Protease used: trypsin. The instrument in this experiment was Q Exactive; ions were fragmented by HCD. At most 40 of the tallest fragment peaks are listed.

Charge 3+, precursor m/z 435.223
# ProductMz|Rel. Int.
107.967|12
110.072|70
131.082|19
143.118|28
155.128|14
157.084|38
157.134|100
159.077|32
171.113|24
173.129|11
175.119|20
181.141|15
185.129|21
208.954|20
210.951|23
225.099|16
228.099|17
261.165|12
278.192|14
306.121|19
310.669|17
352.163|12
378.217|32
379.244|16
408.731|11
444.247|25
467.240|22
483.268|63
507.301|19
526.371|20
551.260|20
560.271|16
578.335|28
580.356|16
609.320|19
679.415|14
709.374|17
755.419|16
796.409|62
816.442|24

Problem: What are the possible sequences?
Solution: ALADHSMAQTPR(+6.02)
Confidence: 0.99
Other candidates: -

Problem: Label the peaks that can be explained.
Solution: 110.072 = immonium H | 157.134 = a(2) | 181.141 = y(1) | 185.129 = b(2) | 225.099 = internal HS | 261.165 = y(2)-NH3 | 278.192 = y(2) | 379.244 = y(3) | 467.240 = y(8)^2 | 507.301 = y(4) | 551.260 = y(10)-H2O^2 | 560.271 = y(10)^2 | 578.335 = y(5) | 709.374 = y(6) | 796.409 = y(7)

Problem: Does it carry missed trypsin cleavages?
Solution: Count: 0.